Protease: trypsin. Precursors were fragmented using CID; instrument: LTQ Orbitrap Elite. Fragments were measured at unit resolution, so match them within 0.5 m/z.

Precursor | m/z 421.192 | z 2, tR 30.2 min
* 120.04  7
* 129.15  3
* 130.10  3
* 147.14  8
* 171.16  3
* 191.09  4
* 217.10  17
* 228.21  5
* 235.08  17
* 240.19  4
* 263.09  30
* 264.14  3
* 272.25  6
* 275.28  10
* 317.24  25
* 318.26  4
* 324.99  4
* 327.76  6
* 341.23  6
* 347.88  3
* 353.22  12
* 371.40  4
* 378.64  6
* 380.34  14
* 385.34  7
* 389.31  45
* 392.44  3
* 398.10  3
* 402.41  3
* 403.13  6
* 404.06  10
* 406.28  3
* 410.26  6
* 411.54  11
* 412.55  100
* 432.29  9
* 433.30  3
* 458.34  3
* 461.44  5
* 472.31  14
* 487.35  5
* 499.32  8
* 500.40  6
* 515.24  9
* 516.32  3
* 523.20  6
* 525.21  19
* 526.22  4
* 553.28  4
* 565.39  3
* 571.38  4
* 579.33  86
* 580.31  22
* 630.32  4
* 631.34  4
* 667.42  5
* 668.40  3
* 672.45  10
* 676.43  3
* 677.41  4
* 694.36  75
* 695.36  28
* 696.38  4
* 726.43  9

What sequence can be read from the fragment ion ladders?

With m/z 421.192 and charge 2+, the precursor has a neutral mass of 840.369 Da.

The y series goes from the C-terminus, and its starting value is water plus a proton (19.018):
y1 147.14: +128.12 = K/Q
y3 317.24: +170.10 = a gap consistent with A + V, or G + L/I
y4 432.29: +115.05 = D
y5 579.33: +147.04 = perhaps F, or M(+15.99)
y6 694.36: +115.03 = D
From the final y ion to the full peptide (MH+): 147.02 = F

With a proton (1.007) as the starting point, the b ladder from the N-terminus reads:
b2 263.09: +262.08 = a gap consistent with D + F, or D + M(+15.99), or M + M, or V + Y
b3 410.26: +147.17 = perhaps F, or M(+15.99)
b4 525.21: +114.95 = D
Interval from the last b ion to the full peptide (MH+ less H2O): 298.16 = a gap (residues unknown)

That gives FD[gap 147.17]D[gap 170.10](K/Q); these steps do not settle the rest.

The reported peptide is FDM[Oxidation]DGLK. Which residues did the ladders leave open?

The gap of 147.17 is M[Oxidation], calculated 147.035.
The gap of 170.10 is GL, calculated 170.106.
The peptide's calculated mass is 840.369 Da.

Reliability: near certain
Interpreted peaks: 147.14 = y1 +K, 317.24 = y3 +GL, 432.29 = y4 +D, 579.33 = y5 +M[Oxidation], 694.36 = y6 +D, 263.09 = b2 +FD, 410.26 = b3 +M[Oxidation], 525.21 = b4 +D, 129.15 = y1-H2O, 130.10 = y1-NH3, 676.43 = y6-H2O, 235.08 = a2, 412.55 = prec-H2O²⁺, 433.30 = y4 13C, 526.22 = b4 13C, 580.31 = y5 13C